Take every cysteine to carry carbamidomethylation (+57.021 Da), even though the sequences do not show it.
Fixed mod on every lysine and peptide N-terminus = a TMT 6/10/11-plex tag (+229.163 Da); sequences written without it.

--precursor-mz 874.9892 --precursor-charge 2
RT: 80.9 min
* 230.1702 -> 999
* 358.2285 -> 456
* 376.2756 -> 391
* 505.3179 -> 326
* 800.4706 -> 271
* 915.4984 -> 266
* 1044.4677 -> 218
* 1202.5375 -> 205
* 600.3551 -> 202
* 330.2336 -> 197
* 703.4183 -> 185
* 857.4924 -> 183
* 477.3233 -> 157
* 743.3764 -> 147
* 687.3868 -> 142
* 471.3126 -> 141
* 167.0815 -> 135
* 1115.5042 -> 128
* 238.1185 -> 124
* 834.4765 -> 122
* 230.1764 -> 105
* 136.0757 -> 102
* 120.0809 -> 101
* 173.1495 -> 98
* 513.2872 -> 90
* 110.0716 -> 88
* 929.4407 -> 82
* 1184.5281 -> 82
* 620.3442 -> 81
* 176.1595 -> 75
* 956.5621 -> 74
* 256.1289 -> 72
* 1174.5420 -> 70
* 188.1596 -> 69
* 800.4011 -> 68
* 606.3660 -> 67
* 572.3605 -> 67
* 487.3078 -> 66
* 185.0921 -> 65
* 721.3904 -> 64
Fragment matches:
- 376.2756: y1 +K
- 505.3179: y2 +E
- 620.3442: y3 +D
- 721.3904: y4 +T
- 834.4765: y5 +L
- 358.2285: b1 +Q
- 471.3126: b2 +L
- 600.3551: b3 +E
- 687.3868: b4 +S
- 800.4706: b5 +L
- 915.4984: b6 +D
- 487.3078: y2-H2O
- 330.2336: a1
- 572.3605: a3
- 230.1702: whole tag
ID: QLESLDLTDEK 99%
Mods: only the fixed ones
Precursor error: +1.7 ppm
Intensity explained: 58%
Cleavages seen: 10 of 10
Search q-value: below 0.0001
Species: Homo sapiens
Precursor neutral mass: 1747.964 Da
Stretches of unproven order: none

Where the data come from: Species of origin: Homo sapiens. The sample: run type: fraction series; material: cells; fraction: 2. Proteolytic enzyme: trypsin. Recorded with HCD fragmentation (instrument: Q Exactive HF).